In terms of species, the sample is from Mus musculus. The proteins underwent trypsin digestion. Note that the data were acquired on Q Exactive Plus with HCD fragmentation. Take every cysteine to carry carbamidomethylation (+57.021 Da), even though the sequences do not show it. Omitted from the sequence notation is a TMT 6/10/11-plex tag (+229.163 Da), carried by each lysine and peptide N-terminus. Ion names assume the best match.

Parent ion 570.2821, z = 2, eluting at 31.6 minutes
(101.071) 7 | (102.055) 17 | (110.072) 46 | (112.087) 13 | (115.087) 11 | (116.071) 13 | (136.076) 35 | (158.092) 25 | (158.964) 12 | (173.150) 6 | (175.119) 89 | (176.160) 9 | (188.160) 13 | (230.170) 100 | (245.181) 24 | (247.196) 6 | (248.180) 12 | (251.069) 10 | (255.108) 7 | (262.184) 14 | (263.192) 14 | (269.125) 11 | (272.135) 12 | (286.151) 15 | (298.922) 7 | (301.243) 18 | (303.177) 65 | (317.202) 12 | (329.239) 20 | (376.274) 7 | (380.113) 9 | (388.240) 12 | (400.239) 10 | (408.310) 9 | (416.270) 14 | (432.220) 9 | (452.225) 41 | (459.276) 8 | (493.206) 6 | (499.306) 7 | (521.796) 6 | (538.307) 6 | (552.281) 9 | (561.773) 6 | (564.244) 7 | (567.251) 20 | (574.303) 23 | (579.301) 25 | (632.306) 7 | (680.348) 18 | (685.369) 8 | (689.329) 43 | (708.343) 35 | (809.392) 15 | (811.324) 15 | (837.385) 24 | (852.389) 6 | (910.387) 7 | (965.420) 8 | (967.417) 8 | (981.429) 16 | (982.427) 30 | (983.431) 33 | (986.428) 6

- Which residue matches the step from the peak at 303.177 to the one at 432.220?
  Peak-to-peak difference 129.043; matches glutamate (E), residue mass 129.043.

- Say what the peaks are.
  y(1) 175.119
y(2) 303.177
y(3) 432.220
y(6) 811.324
b(1) 329.239
b(2) 416.270
b(3) 579.301
b(4) 708.343
b(5) 837.385
y(1)-NH3 158.092
y(2)-NH3 286.151
a(1) 301.243
a(4) 680.348
a(5) 809.392
parent-NH3²⁺ 561.773
internal SM(diox)E 380.113
immonium Q 101.071
immonium E 102.055
immonium R-NH3 112.087
tag ion 230.170

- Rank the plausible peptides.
  VSM(diox)EEQR
Posterior probability: 90%

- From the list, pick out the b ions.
  b1, b2, b3, b4 and b5.

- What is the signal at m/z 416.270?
  The annotation at m/z 416.270 is b(2), which stands for the first 2 residues (VS), charge 1+.

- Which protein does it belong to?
  26S proteasome non-ATPase regulatory subunit 4 (Psmd4, O35226), residues 222 to 228.